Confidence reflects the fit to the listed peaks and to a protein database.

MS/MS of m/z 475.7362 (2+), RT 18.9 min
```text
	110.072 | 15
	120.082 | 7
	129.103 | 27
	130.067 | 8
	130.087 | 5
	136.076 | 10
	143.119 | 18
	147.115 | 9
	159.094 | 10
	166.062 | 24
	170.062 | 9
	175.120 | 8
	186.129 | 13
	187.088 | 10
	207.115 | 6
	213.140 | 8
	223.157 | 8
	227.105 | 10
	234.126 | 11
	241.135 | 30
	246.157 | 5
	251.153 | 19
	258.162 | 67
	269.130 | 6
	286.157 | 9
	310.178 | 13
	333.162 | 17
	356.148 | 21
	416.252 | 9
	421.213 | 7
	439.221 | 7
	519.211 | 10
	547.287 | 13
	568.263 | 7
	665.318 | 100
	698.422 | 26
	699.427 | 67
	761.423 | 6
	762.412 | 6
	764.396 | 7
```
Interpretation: WVPEEYK, probability 0.99
Molecular formula: C46H63N9O13 | Monoisotopic mass: 949.4545 Da | Explained intensity: 50% | Bond coverage: 6 of 6 | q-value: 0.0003 | Precursor neutral mass: 949.458 Da | Termini: one end was not made by the enzyme | Residues the ladder does not order: none
What each peak is:
```text
	110.072 | 15 <?>
	120.082 | 7 <?>
	129.103 | 27 <y1-H2O>
	130.067 | 8 <?>
	130.087 | 5 <y1-NH3>
	136.076 | 10 <imm(Y)>
	143.119 | 18 <?>
	147.115 | 9 <y1>
	159.094 | 10 <imm(W)>
	166.062 | 24 <?>
	170.062 | 9 <?>
	175.120 | 8 <?>
	186.129 | 13 <?>
	187.088 | 10 <?>
	207.115 | 6 <?>
	213.140 | 8 <?>
	223.157 | 8 <?>
	227.105 | 10 <internal-PE>
	234.126 | 11 <?>
	241.135 | 30 <?>
	246.157 | 5 <?>
	251.153 | 19 <?>
	258.162 | 67 <a2>
	269.130 | 6 <?>
	286.157 | 9 <b2>
	310.178 | 13 <y2>
	333.162 | 17 <y5 2+>
	356.148 | 21 <internal-PEE>
	416.252 | 9 <?>
	421.213 | 7 <y3-H2O>
	439.221 | 7 <y3>
	519.211 | 10 <internal-PEEY>
	547.287 | 13 <?>
	568.263 | 7 <y4>
	665.318 | 100 <y5>
	698.422 | 26 <?>
	699.427 | 67 <?>
	761.423 | 6 <?>
	762.412 | 6 <?>
	764.396 | 7 <y6>
```

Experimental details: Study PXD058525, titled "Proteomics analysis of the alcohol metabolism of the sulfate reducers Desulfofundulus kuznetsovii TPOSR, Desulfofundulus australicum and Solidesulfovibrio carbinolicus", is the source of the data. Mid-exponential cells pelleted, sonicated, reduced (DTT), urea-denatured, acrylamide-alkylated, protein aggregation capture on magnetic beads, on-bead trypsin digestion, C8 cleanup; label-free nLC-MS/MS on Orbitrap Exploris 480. Experimental condition: material: cells; genotype: wild type; treatment: electron donor: ethanol; dose: 20 mM; medium: sulfate basal medium with cobalt and vitamin B12; time: mid-exponential phase. The protease used was trypsin. Acquisition: HCD on Orbitrap Exploris 480.